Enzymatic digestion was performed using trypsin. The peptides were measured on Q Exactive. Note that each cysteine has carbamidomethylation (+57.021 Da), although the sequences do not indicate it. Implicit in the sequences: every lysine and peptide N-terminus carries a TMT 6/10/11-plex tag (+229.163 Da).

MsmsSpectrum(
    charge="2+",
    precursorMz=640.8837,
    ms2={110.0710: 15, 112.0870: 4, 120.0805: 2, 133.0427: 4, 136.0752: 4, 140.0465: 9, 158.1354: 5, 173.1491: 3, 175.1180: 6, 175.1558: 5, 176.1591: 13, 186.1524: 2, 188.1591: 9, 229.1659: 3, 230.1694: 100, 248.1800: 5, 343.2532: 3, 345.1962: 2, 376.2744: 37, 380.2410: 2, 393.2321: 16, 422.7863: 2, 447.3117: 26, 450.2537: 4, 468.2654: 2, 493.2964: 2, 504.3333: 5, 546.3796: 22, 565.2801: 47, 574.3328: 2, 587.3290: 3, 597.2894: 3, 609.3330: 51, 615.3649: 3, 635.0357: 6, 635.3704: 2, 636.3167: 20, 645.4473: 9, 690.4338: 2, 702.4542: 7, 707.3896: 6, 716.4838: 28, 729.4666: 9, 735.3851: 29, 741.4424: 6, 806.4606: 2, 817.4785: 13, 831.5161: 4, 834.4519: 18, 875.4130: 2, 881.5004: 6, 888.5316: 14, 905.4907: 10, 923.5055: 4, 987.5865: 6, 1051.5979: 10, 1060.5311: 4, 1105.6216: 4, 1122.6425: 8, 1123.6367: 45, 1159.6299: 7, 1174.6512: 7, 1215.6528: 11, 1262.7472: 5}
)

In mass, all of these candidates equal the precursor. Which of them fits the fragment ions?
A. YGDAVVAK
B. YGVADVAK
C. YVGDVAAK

It is A, YGDAVVAK.

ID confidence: 0.99
Fragment annotation: y1 (376.2744), y2 (447.3117), y3 (546.3796), y4 (645.4473), y5 (716.4838), y6 (831.5161), y7 (888.5316), b1 (393.2321), b2 (450.2537), b3 (565.2801), b4 (636.3167), b5 (735.3851), b6 (834.4519), b7 (905.4907), a5 (707.3896), a6 (806.4606), imm Y (136.0752), cleaved tag (230.1694)